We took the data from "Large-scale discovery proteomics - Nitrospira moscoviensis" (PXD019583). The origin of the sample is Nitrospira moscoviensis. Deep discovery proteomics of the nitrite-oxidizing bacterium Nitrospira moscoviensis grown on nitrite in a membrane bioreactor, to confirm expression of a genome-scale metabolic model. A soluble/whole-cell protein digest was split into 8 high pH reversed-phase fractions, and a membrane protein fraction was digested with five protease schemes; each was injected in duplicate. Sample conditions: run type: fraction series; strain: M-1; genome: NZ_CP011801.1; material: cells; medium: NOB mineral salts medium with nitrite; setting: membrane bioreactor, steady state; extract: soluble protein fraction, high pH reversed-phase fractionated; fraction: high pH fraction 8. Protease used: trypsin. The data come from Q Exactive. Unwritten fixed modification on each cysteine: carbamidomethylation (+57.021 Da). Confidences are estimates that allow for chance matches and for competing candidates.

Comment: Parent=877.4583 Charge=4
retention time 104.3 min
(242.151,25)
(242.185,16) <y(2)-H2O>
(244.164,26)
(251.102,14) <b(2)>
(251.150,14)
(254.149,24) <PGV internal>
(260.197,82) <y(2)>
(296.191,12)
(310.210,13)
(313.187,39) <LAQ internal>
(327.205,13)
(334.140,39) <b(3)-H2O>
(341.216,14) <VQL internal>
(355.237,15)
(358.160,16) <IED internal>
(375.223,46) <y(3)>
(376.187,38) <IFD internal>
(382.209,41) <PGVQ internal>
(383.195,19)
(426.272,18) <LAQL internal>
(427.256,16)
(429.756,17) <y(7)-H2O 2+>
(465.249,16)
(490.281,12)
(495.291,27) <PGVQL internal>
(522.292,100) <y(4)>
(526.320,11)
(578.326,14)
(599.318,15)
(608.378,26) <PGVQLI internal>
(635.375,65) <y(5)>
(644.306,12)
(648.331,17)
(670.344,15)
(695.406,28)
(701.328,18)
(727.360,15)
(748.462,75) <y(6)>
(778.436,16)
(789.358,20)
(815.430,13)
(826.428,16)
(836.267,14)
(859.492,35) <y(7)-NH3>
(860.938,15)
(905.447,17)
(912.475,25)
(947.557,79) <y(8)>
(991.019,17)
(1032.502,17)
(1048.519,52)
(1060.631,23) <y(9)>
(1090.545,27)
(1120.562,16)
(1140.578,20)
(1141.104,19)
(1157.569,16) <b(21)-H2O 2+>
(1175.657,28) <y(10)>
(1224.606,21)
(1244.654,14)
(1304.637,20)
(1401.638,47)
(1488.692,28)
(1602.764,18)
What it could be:
* YSTPGVQLISPPPHHDIYSIEDLAQLIFDLK [90%]
Modified residues: none
Chemical formula: C163H248N38O48
Mass error: -2.6 ppm
Intensity explained: 53%
Cleavages seen: 9 of 30
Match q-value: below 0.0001
Order not shown by the fragments: Y1-S2, T3-E21, A24-Q25, L30-K31